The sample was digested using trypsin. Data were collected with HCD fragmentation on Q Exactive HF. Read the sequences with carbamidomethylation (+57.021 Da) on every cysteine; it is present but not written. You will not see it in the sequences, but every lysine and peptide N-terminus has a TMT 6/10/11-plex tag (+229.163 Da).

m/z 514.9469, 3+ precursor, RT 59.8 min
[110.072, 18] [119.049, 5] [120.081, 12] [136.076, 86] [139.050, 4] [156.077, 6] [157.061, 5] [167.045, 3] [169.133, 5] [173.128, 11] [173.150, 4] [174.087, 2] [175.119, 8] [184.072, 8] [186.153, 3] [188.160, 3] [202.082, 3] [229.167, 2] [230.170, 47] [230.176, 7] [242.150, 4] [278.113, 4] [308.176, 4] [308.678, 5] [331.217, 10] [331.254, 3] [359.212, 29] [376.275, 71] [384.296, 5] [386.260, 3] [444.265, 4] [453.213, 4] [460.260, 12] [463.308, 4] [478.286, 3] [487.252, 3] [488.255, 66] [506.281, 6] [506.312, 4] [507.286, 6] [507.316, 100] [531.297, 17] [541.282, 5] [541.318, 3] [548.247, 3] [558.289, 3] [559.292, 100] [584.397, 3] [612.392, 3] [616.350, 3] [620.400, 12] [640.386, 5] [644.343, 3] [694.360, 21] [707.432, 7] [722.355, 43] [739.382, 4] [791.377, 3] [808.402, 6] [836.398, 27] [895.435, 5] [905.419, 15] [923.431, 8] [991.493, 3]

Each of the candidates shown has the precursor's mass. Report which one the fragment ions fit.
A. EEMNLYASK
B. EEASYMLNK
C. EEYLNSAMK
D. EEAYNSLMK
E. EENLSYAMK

D - EEAYNSLMK. Tally of matched b and y ions: 4 for A, 4 for B, 4 for C, 10 for D and 4 for E.

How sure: very high
Identified fragments: immonium Y = 136.076; int. NS-CO = 174.087; int. NS-H2O = 184.072; int. NS = 202.082; whole tag = 230.170; int. YN = 278.113; a1 = 331.217; b1 = 359.212; y1 = 376.275; a2 = 460.260; b2 = 488.255; y2 = 507.316; a3 = 531.297; b3-H2O = 541.282; b3 = 559.292; y3 = 620.400; a4 = 694.360; y4 = 707.432; b4 = 722.355; a5 = 808.402; b5 = 836.398; a6 = 895.435; b6-H2O = 905.419; b6 = 923.431